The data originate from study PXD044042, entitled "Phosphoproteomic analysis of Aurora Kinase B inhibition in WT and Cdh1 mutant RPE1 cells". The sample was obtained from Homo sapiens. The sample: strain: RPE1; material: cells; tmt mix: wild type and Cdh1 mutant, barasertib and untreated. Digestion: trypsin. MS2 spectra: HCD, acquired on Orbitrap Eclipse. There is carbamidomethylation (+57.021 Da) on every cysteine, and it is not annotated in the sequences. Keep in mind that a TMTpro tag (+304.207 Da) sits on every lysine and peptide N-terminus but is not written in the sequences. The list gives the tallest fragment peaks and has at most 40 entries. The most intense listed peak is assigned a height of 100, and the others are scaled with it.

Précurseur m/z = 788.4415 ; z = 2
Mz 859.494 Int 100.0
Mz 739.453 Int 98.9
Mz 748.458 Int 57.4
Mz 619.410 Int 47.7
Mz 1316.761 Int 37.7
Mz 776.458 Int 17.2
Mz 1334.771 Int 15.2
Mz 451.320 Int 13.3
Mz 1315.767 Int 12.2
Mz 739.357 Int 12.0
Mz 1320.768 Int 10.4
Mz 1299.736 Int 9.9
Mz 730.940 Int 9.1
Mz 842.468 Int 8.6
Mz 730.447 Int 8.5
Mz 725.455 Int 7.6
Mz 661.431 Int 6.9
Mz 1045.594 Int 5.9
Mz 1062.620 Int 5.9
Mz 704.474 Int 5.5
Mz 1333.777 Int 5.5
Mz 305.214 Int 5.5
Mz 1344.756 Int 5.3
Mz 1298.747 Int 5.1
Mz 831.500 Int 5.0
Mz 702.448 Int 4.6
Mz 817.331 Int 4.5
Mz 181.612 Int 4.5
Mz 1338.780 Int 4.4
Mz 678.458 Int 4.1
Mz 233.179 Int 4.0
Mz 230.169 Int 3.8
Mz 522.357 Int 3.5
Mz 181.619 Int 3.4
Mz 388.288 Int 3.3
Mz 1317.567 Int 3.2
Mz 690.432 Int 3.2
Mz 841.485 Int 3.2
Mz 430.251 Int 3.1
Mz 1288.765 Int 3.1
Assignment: SIRDT(ph)PAK, 0.99
Mods: phosphorylation on T5 | Molecular formula: C53[13C]14H117N14[15N]4O22P | Error: +0.4 ppm | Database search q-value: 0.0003 | Protein match: Nucleophosmin (NPM1, P06748) | Location: 195-202 | Observed mass: 1574.868 Da
Fragment ions:
Mz 859.494 Int 100.0 = b5-H3PO4+
Mz 739.453 Int 98.9 = parent-H3PO4++
Mz 748.458 Int 57.4 = ?
Mz 619.410 Int 47.7 = y3+
Mz 1316.761 Int 37.7 = ?
Mz 776.458 Int 17.2 = b4+
Mz 1334.771 Int 15.2 = ?
Mz 451.320 Int 13.3 = y1+
Mz 1315.767 Int 12.2 = ?
Mz 739.357 Int 12.0 = ?
Mz 1320.768 Int 10.4 = ?
Mz 1299.736 Int 9.9 = ?
Mz 730.940 Int 9.1 = ?
Mz 842.468 Int 8.6 = ?
Mz 730.447 Int 8.5 = ?
Mz 725.455 Int 7.6 = ?
Mz 661.431 Int 6.9 = b3+
Mz 1045.594 Int 5.9 = ?
Mz 1062.620 Int 5.9 = ?
Mz 704.474 Int 5.5 = ?
Mz 1333.777 Int 5.5 = ?
Mz 305.214 Int 5.5 = intact tag
Mz 1344.756 Int 5.3 = ?
Mz 1298.747 Int 5.1 = ?
Mz 831.500 Int 5.0 = ?
Mz 702.448 Int 4.6 = y4-H3PO4+
Mz 817.331 Int 4.5 = ?
Mz 181.612 Int 4.5 = ?
Mz 1338.780 Int 4.4 = ?
Mz 678.458 Int 4.1 = ?
Mz 233.179 Int 4.0 = ?
Mz 230.169 Int 3.8 = ?
Mz 522.357 Int 3.5 = y2+
Mz 181.619 Int 3.4 = ?
Mz 388.288 Int 3.3 = ?
Mz 1317.567 Int 3.2 = ?
Mz 690.432 Int 3.2 = ?
Mz 841.485 Int 3.2 = ?
Mz 430.251 Int 3.1 = b5-H3PO4++
Mz 1288.765 Int 3.1 = ?